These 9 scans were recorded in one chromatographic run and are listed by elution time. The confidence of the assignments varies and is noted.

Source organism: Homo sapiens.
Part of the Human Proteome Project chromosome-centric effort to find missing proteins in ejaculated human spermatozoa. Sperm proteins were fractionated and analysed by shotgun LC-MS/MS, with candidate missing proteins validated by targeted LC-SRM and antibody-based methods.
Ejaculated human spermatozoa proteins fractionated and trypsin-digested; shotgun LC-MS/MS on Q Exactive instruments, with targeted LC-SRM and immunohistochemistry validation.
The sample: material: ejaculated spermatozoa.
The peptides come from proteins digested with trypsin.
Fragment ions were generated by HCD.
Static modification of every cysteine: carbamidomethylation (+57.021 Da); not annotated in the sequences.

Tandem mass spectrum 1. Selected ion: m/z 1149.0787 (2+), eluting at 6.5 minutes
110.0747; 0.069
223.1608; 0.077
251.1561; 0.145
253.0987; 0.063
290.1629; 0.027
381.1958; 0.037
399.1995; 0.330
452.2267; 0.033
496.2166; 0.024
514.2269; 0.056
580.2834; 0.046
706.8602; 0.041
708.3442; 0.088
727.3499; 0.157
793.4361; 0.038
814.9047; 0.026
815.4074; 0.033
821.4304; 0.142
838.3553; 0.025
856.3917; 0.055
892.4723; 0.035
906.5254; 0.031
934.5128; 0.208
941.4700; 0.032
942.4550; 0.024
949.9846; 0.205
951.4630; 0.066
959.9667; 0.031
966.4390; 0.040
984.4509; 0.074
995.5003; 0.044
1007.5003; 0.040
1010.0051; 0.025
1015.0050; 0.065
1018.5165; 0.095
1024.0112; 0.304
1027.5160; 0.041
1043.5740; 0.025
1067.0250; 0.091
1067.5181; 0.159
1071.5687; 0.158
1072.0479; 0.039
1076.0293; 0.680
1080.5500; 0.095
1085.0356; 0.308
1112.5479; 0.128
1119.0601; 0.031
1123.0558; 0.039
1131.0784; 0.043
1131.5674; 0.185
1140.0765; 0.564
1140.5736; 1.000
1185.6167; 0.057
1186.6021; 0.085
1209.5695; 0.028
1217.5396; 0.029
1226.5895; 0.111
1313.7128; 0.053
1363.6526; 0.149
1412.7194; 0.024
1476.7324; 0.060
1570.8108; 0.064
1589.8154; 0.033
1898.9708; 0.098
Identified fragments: 399.20: y3 +HDK, 514.23: y4 +D, 727.35: y6 +GR, 856.39: y7 +E, 984.45: y8 +Q, 1112.55: y9 +K, 1226.59: y10 +N, 1363.65: y11 +H, 1476.73: y12 +L, 1589.82: y13 +L, 995.50: y17++, 1024.01: y18++ +G, 1080.55: y19++ +L, 452.23: b5, 580.28: b6 +Q, 708.34: b7 +Q, 821.43: b8 +L, 934.51: b9 +L, 1071.57: b10 +H, 1185.62: b11 +N, 1313.71: b12 +K, 1570.81: b14 +QE, 892.47: b16++ +GR, 1898.97: b17 +D, 949.98: b17++, 1018.52: b18++ +H, 1076.03: b19++ +D, 496.22: y4-H2O, 966.44: y8-H2O, 1209.57: y10-NH3, 1015.01: y18-H2O++, 1072.05: y19-NH3++, 290.16: b3-H2O, 941.47: b17-NH3++, 1010.01: b18-NH3++, 1067.03: b19-H2O++, 1067.52: b19-NH3++, 793.44: a8, 1043.57: a10, 1140.08: precursor-H2O++, 1140.57: precursor-NH3++
Sequence: HLGGSQQLLHNKQEGRDHDK (very high, 99%)
Calculated mass: 2296.1421 Da; Backbone bonds with an ion: 17 of 19

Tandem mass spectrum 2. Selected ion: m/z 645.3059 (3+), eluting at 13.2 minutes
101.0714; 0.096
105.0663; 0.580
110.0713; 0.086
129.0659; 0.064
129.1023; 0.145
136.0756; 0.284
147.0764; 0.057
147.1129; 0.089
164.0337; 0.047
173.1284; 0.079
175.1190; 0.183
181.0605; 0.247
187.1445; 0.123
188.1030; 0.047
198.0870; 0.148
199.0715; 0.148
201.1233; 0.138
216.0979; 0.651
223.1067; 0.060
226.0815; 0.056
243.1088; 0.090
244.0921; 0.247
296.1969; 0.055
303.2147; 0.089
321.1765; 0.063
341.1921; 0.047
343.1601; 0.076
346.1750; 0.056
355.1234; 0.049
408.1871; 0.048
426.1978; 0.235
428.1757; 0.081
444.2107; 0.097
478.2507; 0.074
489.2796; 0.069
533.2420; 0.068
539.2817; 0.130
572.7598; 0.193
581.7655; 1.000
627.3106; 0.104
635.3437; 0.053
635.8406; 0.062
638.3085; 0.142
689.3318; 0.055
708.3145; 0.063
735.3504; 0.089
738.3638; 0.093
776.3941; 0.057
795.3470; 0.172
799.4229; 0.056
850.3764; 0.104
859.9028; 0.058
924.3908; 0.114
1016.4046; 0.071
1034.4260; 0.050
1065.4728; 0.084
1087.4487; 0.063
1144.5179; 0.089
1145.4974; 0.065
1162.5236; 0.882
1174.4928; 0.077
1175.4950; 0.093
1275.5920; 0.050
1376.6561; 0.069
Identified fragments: 147.11: y1 +K, 341.19: y3 +GH, 478.25: y4 +H, 735.35: y6 +QE, 850.38: y7 +D, 1065.47: y9 +SQ, 533.24: y9++, 1162.52: y10 +P, 581.77: y10++, 1275.59: y11 +I, 638.31: y11++, 1376.66: y12 +T, 738.36: y13++ +V, 859.90: y15++ +N[+0.9840]Q, 216.10: b2 +SQ, 129.10: y1-H2O, 1144.52: y10-H2O, 1145.50: y10-NH3, 572.76: y10-H2O++, 198.09: b2-H2O, 199.07: b2-NH3, 188.10: a2, 173.13: internal-VT-CO, 201.12: internal-VT, 244.09: internal-QN[+0.9840], 343.16: internal-N[+0.9840]QV, 428.18: internal-PSQD, 444.21: internal-N[+0.9840]QVT, 101.07: Q immonium, 110.07: H immonium
Sequence: SQN[+0.9840]QVTIPSQDQEHGHK (low, 50%); else SQNQ[+0.9840]VTIPSQDQEHGHK (low, 45%)
The site of the modification is ambiguous.

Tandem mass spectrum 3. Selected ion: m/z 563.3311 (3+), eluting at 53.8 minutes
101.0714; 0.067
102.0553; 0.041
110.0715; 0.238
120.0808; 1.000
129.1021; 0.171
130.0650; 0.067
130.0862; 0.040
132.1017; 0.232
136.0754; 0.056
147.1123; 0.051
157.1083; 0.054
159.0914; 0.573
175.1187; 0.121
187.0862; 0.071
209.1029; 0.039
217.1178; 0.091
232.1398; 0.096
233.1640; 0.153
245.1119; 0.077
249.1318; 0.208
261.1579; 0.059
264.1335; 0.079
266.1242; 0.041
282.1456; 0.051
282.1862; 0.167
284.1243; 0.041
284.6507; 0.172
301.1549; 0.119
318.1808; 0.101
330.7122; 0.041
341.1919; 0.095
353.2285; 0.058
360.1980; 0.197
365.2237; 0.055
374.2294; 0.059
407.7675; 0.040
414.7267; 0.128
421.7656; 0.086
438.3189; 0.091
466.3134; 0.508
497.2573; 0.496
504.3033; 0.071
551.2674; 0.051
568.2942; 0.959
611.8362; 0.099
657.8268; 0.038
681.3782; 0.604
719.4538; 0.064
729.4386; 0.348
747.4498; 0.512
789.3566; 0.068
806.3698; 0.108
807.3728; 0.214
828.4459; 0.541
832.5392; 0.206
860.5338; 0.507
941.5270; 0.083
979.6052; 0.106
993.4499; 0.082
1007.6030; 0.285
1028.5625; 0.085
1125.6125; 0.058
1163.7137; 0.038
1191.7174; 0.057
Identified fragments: 175.12: y1 +R, 232.14: y2 +G, 360.20: y3 +Q, 497.26: y4 +H, 249.13: y4++, 568.29: y5 +A, 284.65: y5++, 681.38: y6 +I, 341.19: y6++, 828.45: y7 +F, 414.73: y7++, 941.53: y8 +I, 1028.56: y9 +S, 1125.61: y10 +P, 611.84: y11++ +P, 353.23: b3 +RPV, 466.31: b4 +I, 282.19: b5++ +P, 330.71: b6++ +P, 747.45: b7 +S, 374.23: b7++, 860.53: b8 +I, 1007.60: b9 +F, 504.30: b9++, 1191.72: b11 +IA, 157.11: y1-H2O, 551.27: y5-NH3, 729.44: b7-H2O, 365.22: b7-H2O++, 421.77: b8-H2O++, 438.32: a4, 719.45: a7, 832.54: a8, 979.61: a9, 209.10: internal-AH, 233.16: internal-IF-CO, 261.16: internal-IF, 264.13: internal-PPS-H2O, 266.12: internal-HQ, 282.15: internal-PPS, 101.07: Q immonium, 110.07: H immonium, 120.08: F immonium
Sequence: RPVIPPSIFIAHQGR (very high, 99%)
Calculated mass: 1686.9682 Da; Backbone bonds with an ion: 12 of 14

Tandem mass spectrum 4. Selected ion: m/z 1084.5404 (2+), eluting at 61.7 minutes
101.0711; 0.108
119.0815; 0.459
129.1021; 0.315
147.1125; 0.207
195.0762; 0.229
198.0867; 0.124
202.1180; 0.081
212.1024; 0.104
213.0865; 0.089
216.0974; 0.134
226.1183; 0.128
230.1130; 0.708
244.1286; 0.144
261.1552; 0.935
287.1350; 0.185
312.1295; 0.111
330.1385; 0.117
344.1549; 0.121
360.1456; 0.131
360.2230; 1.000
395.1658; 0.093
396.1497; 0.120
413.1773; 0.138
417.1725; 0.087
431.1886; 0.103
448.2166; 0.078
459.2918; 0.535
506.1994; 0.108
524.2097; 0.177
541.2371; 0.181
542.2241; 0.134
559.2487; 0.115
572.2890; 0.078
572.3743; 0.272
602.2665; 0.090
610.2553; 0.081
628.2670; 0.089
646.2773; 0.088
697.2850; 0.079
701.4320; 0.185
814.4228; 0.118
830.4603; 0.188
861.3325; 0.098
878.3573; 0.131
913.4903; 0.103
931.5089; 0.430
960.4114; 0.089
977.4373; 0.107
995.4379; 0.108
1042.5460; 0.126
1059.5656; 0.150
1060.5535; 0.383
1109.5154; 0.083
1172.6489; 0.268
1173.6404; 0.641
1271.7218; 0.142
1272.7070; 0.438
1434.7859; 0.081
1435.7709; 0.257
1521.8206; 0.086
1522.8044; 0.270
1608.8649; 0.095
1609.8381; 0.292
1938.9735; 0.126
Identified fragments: 147.11: y1 +K, 261.16: y2 +N, 360.22: y3 +V, 459.29: y4 +V, 572.37: y5 +L, 830.46: y7 +EE, 931.51: y8 +T, 1060.55: y9 +Q[+0.9840], 1173.64: y10 +L, 1272.71: y11 +V, 1435.77: y12 +Y, 1522.80: y13 +S, 1609.84: y14 +S, 1938.97: y18, 230.11: b2 +TQ, 287.14: b3 +G, 344.15: b4 +G, 431.19: b5 +S, 559.25: b6 +Q, 646.28: b7 +S, 995.44: b10 +SYV, 129.10: y1-H2O, 244.13: y2-NH3, 913.49: y8-H2O, 1042.55: y9-H2O, 212.10: b2-H2O, 213.09: b2-NH3, 413.18: b5-H2O, 541.24: b6-H2O, 542.22: b6-NH3, 628.27: b7-H2O, 878.36: b9-H2O, 977.44: b10-H2O, 202.12: a2, 198.09: internal-SQ-H2O, 216.10: internal-SQ, 330.14: internal-QGGS, 101.07: Q immonium
Sequence: TQGGSQSSYVLQ[+0.9840]TEELVVNK (very high, 99%)
Calculated mass: 2167.0645 Da; Backbone bonds with an ion: 17 of 19

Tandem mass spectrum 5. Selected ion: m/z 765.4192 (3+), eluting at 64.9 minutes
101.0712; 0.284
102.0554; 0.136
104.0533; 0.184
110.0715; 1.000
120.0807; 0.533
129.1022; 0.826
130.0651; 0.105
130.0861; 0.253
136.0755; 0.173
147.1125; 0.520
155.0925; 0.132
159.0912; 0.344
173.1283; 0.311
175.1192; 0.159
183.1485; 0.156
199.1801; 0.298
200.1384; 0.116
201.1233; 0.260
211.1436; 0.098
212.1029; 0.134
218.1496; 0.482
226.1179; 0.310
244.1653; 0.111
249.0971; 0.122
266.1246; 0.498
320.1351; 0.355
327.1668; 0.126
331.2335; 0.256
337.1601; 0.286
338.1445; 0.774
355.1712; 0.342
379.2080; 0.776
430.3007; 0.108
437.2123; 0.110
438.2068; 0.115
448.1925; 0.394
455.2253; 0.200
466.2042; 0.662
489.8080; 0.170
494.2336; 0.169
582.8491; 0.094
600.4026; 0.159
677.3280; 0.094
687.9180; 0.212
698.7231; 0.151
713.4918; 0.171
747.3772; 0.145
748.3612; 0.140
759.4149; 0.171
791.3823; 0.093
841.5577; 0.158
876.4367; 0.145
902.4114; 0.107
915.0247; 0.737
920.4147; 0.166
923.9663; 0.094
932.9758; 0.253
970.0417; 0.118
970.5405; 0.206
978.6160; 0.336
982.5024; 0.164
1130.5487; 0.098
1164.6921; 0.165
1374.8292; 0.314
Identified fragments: 147.11: y1 +K, 218.15: y2 +A, 331.23: y3 +L, 430.30: y4 +V, 600.40: y6 +GL, 713.49: y7 +L, 841.56: y8 +Q, 978.62: y9 +H, 489.81: y9++, 1164.69: y10 +W, 582.85: y10++, 1374.83: y12 +PL, 687.92: y12++, 915.02: y16++, 698.72: y18+++ +HQ, 338.14: b3 +EAH, 466.20: b4 +Q, 920.41: b8, 1130.55: b10 +PL, 791.38: b13++ +WHQ, 876.44: b15++ +LG, 932.98: b16++ +L, 982.50: b17++ +V, 129.10: y1-H2O, 130.09: y1-NH3, 200.14: y2-H2O, 201.12: y2-NH3, 970.04: y17-H2O++, 970.54: y17-NH3++, 320.14: b3-H2O, 448.19: b4-H2O, 337.16: b6-H2O++, 902.41: b8-H2O, 923.97: b16-H2O++, 102.06: a1, 438.21: a4, 759.41: precursor-H2O+++, 183.15: internal-PL-CO, 211.14: internal-PL, 226.12: internal-QP, 266.12: internal-HQ, 327.17: internal-PQT, 379.21: internal-HQL, 455.23: internal-QPQT, 101.07: Q immonium, 110.07: H immonium, 159.09: W immonium
Sequence: EAHQPQTQPLWHQLGLVLAK (very high, 99%)
Calculated mass: 2293.2331 Da; Backbone bonds with an ion: 14 of 19

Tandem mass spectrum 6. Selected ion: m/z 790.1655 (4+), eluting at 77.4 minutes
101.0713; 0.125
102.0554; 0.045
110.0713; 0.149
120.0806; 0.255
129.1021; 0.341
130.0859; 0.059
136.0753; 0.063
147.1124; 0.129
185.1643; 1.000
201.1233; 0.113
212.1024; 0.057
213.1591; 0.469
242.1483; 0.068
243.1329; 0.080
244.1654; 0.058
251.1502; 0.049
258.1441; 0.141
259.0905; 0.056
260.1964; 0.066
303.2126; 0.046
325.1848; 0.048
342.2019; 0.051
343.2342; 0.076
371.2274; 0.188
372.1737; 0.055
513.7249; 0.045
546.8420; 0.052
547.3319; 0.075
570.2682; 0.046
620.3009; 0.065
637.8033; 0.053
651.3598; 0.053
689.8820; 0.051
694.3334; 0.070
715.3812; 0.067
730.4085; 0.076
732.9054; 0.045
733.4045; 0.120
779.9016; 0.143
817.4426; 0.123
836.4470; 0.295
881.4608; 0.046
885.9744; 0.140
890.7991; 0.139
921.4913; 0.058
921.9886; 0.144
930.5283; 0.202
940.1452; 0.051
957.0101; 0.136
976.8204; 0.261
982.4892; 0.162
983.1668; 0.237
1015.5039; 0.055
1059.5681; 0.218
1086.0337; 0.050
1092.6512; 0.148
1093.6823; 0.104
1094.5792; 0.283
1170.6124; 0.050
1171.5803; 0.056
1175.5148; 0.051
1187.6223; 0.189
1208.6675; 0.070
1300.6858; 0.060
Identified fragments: 147.11: y1 +K, 303.21: y2 +R, 244.17: y4++ +AL, 730.41: y6 +NE, 817.44: y7 +S, 930.53: y8 +L, 1059.57: y9 +E, 1187.62: y10 +Q, 1300.69: y11 +L, 715.38: y12++ +E, 779.90: y13++ +E, 836.45: y14++ +L, 885.97: y15++ +V, 921.49: y16++ +A, 957.01: y17++ +A, 1094.58: y19++ +FQ, 982.49: y25+++, 1015.50: y26+++ +V, 213.16: b2 +LV, 342.20: b3 +E, 694.33: b12++, 129.10: y1-H2O, 130.09: y1-NH3, 1170.61: y10-NH3, 185.16: a2, 201.12: internal-LS, 242.15: internal-LQ, 243.13: internal-LE, 259.09: internal-EE, 372.17: internal-LEE, 101.07: Q immonium, 102.06: E immonium, 120.08: F immonium
Sequence: LVEEQENKFQAAVLEELQELSNEALRK (very high, 99%)
Calculated mass: 3156.6303 Da; Backbone bonds with an ion: 19 of 26

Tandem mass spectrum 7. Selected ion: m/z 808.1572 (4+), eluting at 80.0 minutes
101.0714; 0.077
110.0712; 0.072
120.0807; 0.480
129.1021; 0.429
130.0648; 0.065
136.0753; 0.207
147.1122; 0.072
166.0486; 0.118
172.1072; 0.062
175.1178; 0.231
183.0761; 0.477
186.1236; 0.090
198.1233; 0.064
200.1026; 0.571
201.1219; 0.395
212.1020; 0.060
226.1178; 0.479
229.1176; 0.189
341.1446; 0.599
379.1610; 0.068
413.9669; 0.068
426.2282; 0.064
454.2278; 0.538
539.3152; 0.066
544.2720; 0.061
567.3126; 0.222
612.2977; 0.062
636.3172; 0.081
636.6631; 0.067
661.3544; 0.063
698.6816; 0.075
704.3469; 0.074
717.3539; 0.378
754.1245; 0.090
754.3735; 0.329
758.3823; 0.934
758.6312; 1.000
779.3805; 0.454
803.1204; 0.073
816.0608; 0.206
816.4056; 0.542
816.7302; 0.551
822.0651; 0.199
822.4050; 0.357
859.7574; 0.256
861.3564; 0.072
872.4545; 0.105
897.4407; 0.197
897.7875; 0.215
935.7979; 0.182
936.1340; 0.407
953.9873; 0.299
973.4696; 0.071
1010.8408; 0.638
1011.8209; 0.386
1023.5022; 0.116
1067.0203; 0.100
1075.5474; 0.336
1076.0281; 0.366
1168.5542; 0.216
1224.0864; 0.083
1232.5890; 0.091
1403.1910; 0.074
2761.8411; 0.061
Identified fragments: 175.12: y1 +R, 872.45: y15++, 953.99: y16++ +Y, 717.35: y19+++ +GAD, 779.38: y20+++ +W, 1232.59: y21++ +Q, 822.07: y21+++, 859.76: y22+++ +I, 1403.19: y24++ +DL, 935.80: y24+++, 1010.84: y26+++ +PQ, 758.38: y26++++, 200.10: b2 +AQ, 1067.02: y19-NH3++, 1224.09: y21-NH3++, 183.08: b2-NH3, 172.11: a2, 341.14: internal-PQD, 454.23: internal-PQDL, 567.31: internal-PQDLI, 101.07: Q immonium, 120.08: F immonium, 136.08: Y immonium, 758.63: y26++++ iso1, 822.41: y21+++ iso1, 936.13: y24+++ iso1
Sequence: AQPQDLIQWGADYFEALSRGETPPVRER (high, 90%)
Calculated mass: 3228.5952 Da; Backbone bonds with an ion: 9 of 27

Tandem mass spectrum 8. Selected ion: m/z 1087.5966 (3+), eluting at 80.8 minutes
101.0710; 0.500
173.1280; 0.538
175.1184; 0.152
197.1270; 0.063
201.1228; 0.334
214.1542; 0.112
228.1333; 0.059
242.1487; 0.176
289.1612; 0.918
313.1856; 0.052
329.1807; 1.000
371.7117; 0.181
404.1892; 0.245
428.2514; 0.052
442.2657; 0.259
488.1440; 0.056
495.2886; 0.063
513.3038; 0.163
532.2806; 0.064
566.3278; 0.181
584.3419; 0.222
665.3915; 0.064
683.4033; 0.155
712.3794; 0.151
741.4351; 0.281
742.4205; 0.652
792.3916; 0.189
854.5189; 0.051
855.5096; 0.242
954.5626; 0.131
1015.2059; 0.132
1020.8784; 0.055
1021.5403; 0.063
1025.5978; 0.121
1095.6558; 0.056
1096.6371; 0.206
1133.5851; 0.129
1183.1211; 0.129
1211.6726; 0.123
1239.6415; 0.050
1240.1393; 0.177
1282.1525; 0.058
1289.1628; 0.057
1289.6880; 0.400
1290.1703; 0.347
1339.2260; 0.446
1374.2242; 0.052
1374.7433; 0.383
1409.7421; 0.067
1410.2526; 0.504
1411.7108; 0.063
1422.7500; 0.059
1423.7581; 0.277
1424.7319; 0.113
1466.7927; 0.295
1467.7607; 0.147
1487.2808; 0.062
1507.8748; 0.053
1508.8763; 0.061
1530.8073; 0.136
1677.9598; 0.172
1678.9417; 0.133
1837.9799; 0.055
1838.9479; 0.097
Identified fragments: 175.12: y1 +R, 289.16: y2 +N, 404.19: y3 +N[+0.9840], 532.28: y4 +K, 742.42: y6 +PI, 371.71: y6++, 855.51: y7 +I, 428.25: y7++, 954.56: y8 +V, 1025.60: y9 +A, 1096.64: y10 +A, 1211.67: y11 +D, 1423.76: y13 +PD, 712.38: y13++, 792.39: y14++ +C, 1240.14: y22++, 1289.69: y23++ +V, 1339.23: y24++ +V, 1374.74: y25++ +A, 1410.25: y26++ +A, 1466.79: y27++ +I, 1530.81: y28++ +Q, 1020.88: y28+++, 201.12: b2 +TV, 329.18: b3 +Q, 442.27: b4 +I, 513.30: b5 +A, 584.34: b6 +A, 683.40: b7 +V, 1507.87: b14, 1677.96: b16 +GI, 495.29: b5-H2O, 566.33: b6-H2O, 665.39: b7-H2O, 173.13: a2, 214.15: internal-QI-CO, 228.13: internal-VQ, 242.15: internal-QI, 313.19: internal-QIA, 488.14: internal-CPDD, 101.07: Q immonium, 1508.88: b14 iso1
Sequence: TVQIAAVVDVIRELGICPDDAAVIPIKN[+0.9840]NR (high, 95%)
Calculated mass: 3259.7598 Da; Backbone bonds with an ion: 20 of 29

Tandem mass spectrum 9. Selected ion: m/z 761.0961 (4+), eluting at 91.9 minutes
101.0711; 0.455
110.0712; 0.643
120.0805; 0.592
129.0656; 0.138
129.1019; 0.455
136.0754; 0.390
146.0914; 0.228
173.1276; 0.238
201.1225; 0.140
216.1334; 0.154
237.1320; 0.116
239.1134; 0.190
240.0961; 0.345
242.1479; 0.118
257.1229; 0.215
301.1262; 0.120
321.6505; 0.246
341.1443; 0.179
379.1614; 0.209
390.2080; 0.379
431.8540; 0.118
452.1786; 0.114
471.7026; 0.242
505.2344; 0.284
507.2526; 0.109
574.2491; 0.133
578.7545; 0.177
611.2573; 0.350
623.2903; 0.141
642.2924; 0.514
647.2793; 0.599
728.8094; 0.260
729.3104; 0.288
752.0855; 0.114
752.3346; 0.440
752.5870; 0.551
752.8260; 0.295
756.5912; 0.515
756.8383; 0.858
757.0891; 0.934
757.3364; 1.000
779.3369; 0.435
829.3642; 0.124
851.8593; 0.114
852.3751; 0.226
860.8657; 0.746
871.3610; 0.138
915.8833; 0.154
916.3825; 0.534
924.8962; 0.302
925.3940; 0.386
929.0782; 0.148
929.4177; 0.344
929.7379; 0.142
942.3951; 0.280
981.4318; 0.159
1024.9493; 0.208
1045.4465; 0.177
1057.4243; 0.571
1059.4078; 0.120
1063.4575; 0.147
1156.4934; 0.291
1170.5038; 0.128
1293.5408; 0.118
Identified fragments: 390.21: y3 +QSR, 505.23: y4 +D, 642.29: y5 +H, 321.65: y5++, 379.16: y6++ +D, 871.36: y7 +N, 942.40: y8 +A, 471.70: y8++, 1057.42: y9 +D, 1156.49: y10 +V, 578.75: y10++, 1293.54: y11 +H, 647.28: y11++, 431.85: y11+++, 728.81: y12++ +Y, 779.34: y13++ +T, 860.87: y14++ +Y, 924.90: y15++ +Q, 981.43: y16++ +I, 1024.95: y17++ +S, 1170.50: y20++ +GSF, 852.38: y22+++ +SK, 929.08: y24+++ +TE, 257.12: b2 +QQ, 574.25: b5 +TES, 851.86: y14-H2O++, 915.88: y15-H2O++, 916.38: y15-NH3++, 239.11: b2-H2O, 240.10: b2-NH3, 341.14: b3-NH3, 829.36: b8-NH3, 1063.46: b10-NH3, 101.07: a1, 756.59: precursor-H2O++++, 756.84: precursor-NH3++++, 173.13: internal-SI-CO, 201.12: internal-SI, 216.13: internal-SK, 237.13: internal-HV, 242.15: internal-IQ, 301.13: internal-YH, 110.07: H immonium, 120.08: F immonium, 136.08: Y immonium, 729.31: y12++ iso1, 757.09: precursor-NH3++++ iso1, 757.34: precursor-NH3++++ iso2, 925.39: y15++ iso1, 929.42: y24+++ iso1
Sequence: QQTESKGSFSIQYTYHVDANDHDQSR (very high, 99%)
Calculated mass: 3040.3547 Da; Backbone bonds with an ion: 19 of 25